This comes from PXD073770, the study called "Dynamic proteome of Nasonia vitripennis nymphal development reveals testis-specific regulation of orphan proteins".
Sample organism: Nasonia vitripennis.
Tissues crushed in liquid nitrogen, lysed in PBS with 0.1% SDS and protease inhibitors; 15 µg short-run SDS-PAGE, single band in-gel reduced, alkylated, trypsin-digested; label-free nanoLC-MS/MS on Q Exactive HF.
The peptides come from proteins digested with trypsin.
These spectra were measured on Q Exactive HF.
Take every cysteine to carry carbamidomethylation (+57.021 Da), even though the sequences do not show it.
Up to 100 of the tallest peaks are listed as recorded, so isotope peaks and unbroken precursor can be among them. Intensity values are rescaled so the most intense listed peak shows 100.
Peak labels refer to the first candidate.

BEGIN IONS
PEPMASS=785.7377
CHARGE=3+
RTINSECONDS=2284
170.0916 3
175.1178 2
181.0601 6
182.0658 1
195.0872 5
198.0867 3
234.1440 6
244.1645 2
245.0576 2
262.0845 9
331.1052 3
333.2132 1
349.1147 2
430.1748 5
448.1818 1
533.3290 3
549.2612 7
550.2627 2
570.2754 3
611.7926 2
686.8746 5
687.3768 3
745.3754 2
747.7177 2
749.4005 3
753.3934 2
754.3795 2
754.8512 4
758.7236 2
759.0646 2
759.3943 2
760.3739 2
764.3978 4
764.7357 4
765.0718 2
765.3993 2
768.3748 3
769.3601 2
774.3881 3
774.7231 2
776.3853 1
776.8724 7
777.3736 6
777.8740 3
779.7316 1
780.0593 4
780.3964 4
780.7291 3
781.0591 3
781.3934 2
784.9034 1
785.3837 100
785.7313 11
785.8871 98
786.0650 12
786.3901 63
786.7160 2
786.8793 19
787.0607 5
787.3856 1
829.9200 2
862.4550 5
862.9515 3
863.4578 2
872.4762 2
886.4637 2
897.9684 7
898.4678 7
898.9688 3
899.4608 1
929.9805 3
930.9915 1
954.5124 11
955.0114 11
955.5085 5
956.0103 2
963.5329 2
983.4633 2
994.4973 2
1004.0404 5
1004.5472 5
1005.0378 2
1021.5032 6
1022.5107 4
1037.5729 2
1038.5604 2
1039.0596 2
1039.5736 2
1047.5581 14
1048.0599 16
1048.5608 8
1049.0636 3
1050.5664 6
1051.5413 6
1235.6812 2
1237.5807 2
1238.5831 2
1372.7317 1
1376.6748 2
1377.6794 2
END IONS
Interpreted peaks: [(234.1440, "y2 +SK"), (333.2132, "y3 +V"), (533.3290, "y5 +SL"), (749.4005, "y7 +TD"), (963.5329, "y9 +TL"), (1050.5664, "y10 +S"), (1235.6812, "y12 +GK"), (1372.7317, "y13 +H"), (686.8746, "y13 2+"), (862.4550, "y16 2+ +HVD"), (897.9684, "y17 2+ +A"), (954.5124, "y18 2+ +I"), (1004.0404, "y19 2+ +V"), (1047.5581, "y20 2+ +S"), (747.7177, "y21 3+ +M[Oxidation]"), (262.0845, "b2 +NM[Oxidation]"), (349.1147, "b3 +S"), (448.1818, "b4 +V"), (769.3601, "b7 +IAH"), (983.4633, "b9 +VD"), (1038.5604, "y20-H2O 2+"), (198.0867, "b2-CH4SO"), (245.0576, "b2-NH3"), (331.1052, "b3-H2O"), (430.1748, "b4-H2O"), (764.3978, "precursor-CH4SO 3+"), (779.7316, "precursor-H2O 3+"), (780.0593, "precursor-NH3 3+"), (785.7313, "precursor 3+"), (195.0872, "int HG"), (687.3768, "y13 2+ isotope"), (764.7357, "precursor-CH4SO 3+ isotope"), (765.0718, "precursor-CH4SO 3+ 2nd isotope"), (765.3993, "precursor-CH4SO 3+ 3rd isotope"), (780.3964, "precursor-NH3 3+ isotope"), (780.7291, "precursor-NH3 3+ 2nd isotope"), (781.0591, "precursor-NH3 3+ 3rd isotope"), (786.0650, "precursor 3+ isotope"), (862.9515, "y16 2+ isotope"), (863.4578, "y16 2+ 2nd isotope"), (898.4678, "y17 2+ isotope"), (898.9688, "y17 2+ 2nd isotope"), (955.0114, "y18 2+ isotope"), (955.5085, "y18 2+ 2nd isotope"), (956.0103, "y18 2+ 3rd isotope"), (1004.5472, "y19 2+ isotope"), (1039.0596, "y20-H2O 2+ isotope"), (1048.0599, "y20 2+ isotope"), (1048.5608, "y20 2+ 2nd isotope"), (1049.0636, "y20 2+ 3rd isotope")]
ID: NM[Oxidation]SVIAHVDHGKSTLTDSLVSK
Confidence in the match: firm, 99%
Also possible: none in contention
Modifications: oxidation on M2
Molecular formula: C99H167N29O35S
Theoretical neutral mass: 2354.1900 Da
Cleavages seen: 15 of 21
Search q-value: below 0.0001
Source protein: Tr-type G domain-containing protein (A0A7M7G7I0)
Protein positions: 21-42
Neutral mass: 2354.191 Da
Residues whose order the peaks leave open: V8-D9, G11-K12, T14-L15, T16-D17, S18-L19, S21-K22